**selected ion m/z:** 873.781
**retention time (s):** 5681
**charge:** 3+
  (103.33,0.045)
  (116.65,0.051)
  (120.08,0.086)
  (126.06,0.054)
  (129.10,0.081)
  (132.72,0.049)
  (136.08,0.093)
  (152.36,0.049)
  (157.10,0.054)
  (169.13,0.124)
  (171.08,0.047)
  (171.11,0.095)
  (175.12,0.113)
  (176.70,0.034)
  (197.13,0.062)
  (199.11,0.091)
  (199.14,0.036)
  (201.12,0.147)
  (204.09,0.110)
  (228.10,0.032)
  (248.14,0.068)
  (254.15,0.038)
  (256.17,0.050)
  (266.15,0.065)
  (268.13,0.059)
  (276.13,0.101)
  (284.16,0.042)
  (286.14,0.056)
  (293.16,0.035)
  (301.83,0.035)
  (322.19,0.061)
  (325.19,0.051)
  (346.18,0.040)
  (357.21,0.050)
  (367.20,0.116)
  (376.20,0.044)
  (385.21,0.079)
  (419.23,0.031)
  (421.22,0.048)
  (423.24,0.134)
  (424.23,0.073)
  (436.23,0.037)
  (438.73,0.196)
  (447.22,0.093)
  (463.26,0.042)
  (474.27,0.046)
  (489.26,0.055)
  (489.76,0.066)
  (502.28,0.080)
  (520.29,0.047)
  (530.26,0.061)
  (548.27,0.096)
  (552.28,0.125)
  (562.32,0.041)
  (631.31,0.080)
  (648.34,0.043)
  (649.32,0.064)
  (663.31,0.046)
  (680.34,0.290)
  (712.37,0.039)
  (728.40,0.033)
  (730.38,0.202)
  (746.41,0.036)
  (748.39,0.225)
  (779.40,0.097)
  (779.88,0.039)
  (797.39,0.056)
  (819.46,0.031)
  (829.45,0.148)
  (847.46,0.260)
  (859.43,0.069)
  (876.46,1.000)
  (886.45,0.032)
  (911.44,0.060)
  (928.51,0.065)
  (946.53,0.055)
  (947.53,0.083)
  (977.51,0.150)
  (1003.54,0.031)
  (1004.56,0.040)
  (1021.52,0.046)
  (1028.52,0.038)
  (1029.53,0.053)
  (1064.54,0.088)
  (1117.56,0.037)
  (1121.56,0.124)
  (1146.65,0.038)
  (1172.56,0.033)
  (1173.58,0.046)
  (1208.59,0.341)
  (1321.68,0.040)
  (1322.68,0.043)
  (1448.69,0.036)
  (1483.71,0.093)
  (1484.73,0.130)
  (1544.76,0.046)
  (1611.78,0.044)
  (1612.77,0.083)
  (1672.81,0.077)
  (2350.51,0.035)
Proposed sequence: TPSVYTVVVGAHSLSGSTPVQETFR 0.90
Modified residues: none
Matched intensity: 70%
Protein's organism: Stylophora pistillata
Residues whose order the peaks leave open: T1-P2, A11-S13
Peak annotations: imm(F) 120.08 | VG-28 internal 129.10 | imm(Y) 136.08 | VG internal 157.10 | PV-28 internal 169.13 | a2 171.11 | y1 175.12 | PV internal 197.13 | b2 199.11 | VV internal 199.14 | TV internal 201.12 | VVG internal 256.17 | PSV-18 internal 266.15 | b3-18 268.13 | PSV internal 284.16 | b3 286.14 | y2 322.19 | PVQ internal 325.19 | a4 357.21 | b4-18 367.20 | b4 385.21 | y3 423.24 | y7^2 438.73 | PSVY internal 447.22 | VYTV internal 463.26 | y8^2 489.26 | y8^2 iso1 489.76 | b5-18 530.26 | b5 548.27 | y4 552.28 | b6-18 631.31 | b6 649.32 | y5-17 663.31 | y5 680.34 | b7-18 730.38 | b7 748.39 | y6 779.40 | a8 819.46 | b8-18 829.45 | b8 847.46 | y7-17 859.43 | y7 876.46 | b9-18 928.51 | b9 946.53 | y8 977.51 | b10 1003.54 | y9 1064.54 | y10 1121.56 | y11 1208.59 | y12 1321.68 | y12 iso1 1322.68

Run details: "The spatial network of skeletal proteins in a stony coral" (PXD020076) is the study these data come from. The sample under study is from Stylophora pistillata. The proteins were cleaved with trypsin. The data come from Q Exactive HF.